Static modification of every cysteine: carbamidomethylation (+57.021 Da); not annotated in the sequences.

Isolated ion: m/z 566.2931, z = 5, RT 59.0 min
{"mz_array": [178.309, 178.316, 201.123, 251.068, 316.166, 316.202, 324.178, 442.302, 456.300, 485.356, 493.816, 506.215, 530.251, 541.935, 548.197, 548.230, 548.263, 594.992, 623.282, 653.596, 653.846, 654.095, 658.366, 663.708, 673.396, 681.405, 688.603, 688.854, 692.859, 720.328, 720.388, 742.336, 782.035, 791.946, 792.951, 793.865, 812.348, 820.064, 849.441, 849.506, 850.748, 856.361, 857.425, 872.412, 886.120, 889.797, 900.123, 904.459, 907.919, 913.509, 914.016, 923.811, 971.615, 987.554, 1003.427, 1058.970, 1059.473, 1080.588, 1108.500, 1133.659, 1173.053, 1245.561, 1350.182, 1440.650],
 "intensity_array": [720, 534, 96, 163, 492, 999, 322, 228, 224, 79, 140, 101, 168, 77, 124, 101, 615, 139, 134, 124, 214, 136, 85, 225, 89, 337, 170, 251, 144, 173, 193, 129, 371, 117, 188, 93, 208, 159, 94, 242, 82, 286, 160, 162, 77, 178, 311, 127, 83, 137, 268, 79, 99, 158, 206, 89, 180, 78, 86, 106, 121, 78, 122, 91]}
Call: TDPHLCDFLETHFLDEEVKLIKK
Probability correct: 0.99
Modifications: only the fixed ones; Elemental formula: C128H199N31O39S; Calculated mass: 2826.4262 Da; Precursor error: +1.0 ppm; From protein: Ferritin light chain (FTL, P02792); Residues: 122-144; Taxon: Homo sapiens; Precursor neutral mass: 2826.429 Da; Stretches of unproven order: T1-D7, L9-E10, T11-H12, F13-L14
Annotation: 485.356 (z4); 493.816 (y8^2); 623.282 (c10^2); 658.366 (z16^3); 663.708 (y16^3); 673.396 (z11^2); 681.405 (y11^2); 742.336 (c12^2); 782.035 (c19^3); 791.946 (y13-17^2); 856.361 (c7); 857.425 (c21^3); 872.412 (c14^2); 900.123 (c22^3); 913.509 (z15^2); 914.016 (z15^2 M+1); 971.615 (z8+1); 1003.427 (c8); 1058.970 (c17^2); 1059.473 (c17^2 M+1); 1108.500 (c18^2); 1245.561 (c10)

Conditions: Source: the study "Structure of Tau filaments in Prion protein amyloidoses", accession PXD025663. The sample is from Homo sapiens. The sample: material: frontal cortex; clinical group: Alzheimer disease; extract: sarkosyl-insoluble Tau fraction. Protease for the digest: trypsin. Instrument used: Orbitrap Fusion Lumos. Fragmentation used: EThcD.